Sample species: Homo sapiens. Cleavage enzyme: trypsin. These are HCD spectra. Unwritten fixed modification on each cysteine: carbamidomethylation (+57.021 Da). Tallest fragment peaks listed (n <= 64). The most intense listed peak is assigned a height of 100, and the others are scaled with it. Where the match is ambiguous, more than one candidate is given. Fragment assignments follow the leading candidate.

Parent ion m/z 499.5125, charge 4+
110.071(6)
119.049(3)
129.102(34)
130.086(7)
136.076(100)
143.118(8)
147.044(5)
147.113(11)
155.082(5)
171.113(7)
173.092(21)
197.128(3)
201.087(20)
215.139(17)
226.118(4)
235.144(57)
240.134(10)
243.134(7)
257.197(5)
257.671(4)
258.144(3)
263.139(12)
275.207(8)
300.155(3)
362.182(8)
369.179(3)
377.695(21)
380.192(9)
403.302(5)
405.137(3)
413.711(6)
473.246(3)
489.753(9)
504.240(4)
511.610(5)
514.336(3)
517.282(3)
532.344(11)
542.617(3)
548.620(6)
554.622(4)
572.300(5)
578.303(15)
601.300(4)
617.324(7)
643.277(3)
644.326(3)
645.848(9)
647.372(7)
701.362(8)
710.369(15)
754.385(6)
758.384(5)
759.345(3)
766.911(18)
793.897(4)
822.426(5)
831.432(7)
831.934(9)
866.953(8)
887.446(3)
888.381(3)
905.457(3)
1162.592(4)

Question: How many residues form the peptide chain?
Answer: It has 16 residues.

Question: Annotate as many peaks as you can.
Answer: 147.113: y1 +K | 275.207: y2 +K | 403.302: y3 +K | 532.344: y4 +E | 647.372: y5 +N[Deamidated] | 905.457: y7 +EE | 517.282: y8 2+ +K | 1162.592: y9 +E | 645.848: y10 2+ +K | 710.369: y11 2+ +E | 766.911: y12 2+ +I | 511.610: y12 3+ | 831.432: y13 2+ +E | 554.622: y13 3+ | 866.953: y14 2+ +A | 578.303: y14 3+ | 263.139: b2 +YV | 129.102: y1-H2O | 130.086: y1-NH3 | 257.197: y2-H2O | 514.336: y4-H2O | 257.671: y4-H2O 2+ | 887.446: y7-H2O | 701.362: y11-H2O 2+ | 822.426: y13-H2O 2+ | 235.144: a2 | 143.118: int. VA-CO | 171.113: int. VA | 173.092: int. AE-CO | 201.087: int. AE | 215.139: int. EI-CO | 240.134: int. EK-H2O | 243.134: int. EI | 258.144: int. EK | 300.155: int. VAE | 136.076: immonium Y | 831.934: y13 2+ M+1

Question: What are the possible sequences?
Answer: YVAEIEKEKEEN[Deamidated]EKKK
Confidence: confident